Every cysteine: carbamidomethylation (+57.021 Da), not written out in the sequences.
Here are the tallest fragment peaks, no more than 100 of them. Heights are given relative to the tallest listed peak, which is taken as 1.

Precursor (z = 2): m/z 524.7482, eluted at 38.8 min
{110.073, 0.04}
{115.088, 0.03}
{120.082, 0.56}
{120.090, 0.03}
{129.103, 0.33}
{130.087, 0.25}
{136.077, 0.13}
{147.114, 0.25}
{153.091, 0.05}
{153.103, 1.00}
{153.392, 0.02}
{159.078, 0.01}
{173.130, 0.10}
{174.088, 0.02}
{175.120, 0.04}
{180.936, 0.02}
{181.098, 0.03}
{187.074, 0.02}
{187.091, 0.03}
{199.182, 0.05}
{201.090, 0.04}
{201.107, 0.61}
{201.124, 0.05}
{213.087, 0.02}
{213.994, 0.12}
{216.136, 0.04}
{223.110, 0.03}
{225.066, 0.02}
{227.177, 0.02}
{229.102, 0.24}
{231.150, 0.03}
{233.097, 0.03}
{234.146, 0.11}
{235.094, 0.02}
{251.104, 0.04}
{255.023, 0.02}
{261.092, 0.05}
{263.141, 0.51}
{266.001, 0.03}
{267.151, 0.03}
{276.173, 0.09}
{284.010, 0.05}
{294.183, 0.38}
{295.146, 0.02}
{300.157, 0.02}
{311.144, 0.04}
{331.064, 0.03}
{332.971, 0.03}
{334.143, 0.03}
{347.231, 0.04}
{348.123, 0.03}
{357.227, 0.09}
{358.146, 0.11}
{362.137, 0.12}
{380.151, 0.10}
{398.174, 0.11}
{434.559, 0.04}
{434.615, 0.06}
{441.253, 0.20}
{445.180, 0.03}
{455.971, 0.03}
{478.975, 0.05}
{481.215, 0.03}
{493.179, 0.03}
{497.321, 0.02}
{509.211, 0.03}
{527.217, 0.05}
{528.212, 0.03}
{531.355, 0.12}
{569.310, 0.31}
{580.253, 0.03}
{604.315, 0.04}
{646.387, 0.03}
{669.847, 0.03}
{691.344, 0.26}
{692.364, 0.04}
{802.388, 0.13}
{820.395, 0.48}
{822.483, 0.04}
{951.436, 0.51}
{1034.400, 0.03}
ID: PMESYFFK
Match probability: 99%
Elemental formula: C51H69N9O13S
Error: +7.9 ppm
Intensity explained: 58%
Species: Homo sapiens
Fragment annotation:
* 147.114 = y1
* 294.183 = y2
* 441.253 = y3
* 604.315 = y4
* 691.344 = y5
* 820.395 = y6
* 951.436 = y7
* 229.102 = b2
* 358.146 = b3
* 445.180 = b4
* 129.103 = y1-H2O
* 130.087 = y1-NH3
* 276.173 = y2-H2O
* 802.388 = y6-H2O
* 201.107 = a2
* 223.110 = int(SY-CO)
* 233.097 = int(ME-CO)
* 251.104 = int(SY)
* 261.092 = int(ME)
* 267.151 = int(FF-CO)
* 295.146 = int(FF)
* 348.123 = int(MES)
* 362.137 = int(ESY-H2O)
* 380.151 = int(ESY)
* 398.174 = int(SYF)
* 527.217 = int(ESYF)
* 120.082 = Imm-F
* 136.077 = Imm-Y

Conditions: Sample from Homo sapiens. Note that fragmentation was by HCD.